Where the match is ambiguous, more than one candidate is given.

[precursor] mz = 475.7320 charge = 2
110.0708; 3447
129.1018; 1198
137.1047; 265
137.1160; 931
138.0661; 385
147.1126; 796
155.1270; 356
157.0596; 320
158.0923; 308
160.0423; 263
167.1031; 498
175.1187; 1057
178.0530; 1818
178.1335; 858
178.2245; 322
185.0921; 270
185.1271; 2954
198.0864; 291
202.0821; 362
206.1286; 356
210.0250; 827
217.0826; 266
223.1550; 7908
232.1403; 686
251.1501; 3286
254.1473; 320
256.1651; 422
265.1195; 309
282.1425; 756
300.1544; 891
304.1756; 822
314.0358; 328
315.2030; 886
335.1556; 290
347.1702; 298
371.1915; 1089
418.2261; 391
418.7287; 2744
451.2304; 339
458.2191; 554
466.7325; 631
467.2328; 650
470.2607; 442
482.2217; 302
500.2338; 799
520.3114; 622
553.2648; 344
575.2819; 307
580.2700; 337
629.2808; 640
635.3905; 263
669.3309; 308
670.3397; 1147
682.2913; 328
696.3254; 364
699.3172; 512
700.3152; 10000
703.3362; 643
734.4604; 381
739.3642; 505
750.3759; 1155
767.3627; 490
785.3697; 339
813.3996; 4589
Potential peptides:
  HIAEEADR[Label:13C(6)15N(4)] (secure, 99%)
Molecular formula: C32[13C]6H61N9[15N]4O15
Theoretical neutral mass: 949.4493 Da
Bond coverage: 7 of 7
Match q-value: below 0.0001
Order not shown by the fragments: none
Ion assignments: 700.3152 y6, 223.1550 a2, 813.3996 y7, 110.0708 immonium H, 251.1501 b2, 185.1271 y1, 371.1915 y3, 300.1544 y2, 304.1756 b3-H2O, 500.2338 y4, 282.1425 y2-H2O, 467.2328 prec-H2O++ M+1, 629.2808 y5, 466.7325 prec-H2O++, 451.2304 b4, 580.2700 b5, 482.2217 y4-H2O

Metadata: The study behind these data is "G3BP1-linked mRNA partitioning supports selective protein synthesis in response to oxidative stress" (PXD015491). Organism(s): Homo sapiens. The sample: strain: PC-3; material: cells; extract: streptavidin pull-down of APEX-biotinylated proteins; silac mix: light empty-vector APEX control and heavy APEX-G3BP1. The protease here was trypsin. Data were collected with HCD fragmentation on Orbitrap Fusion Lumos.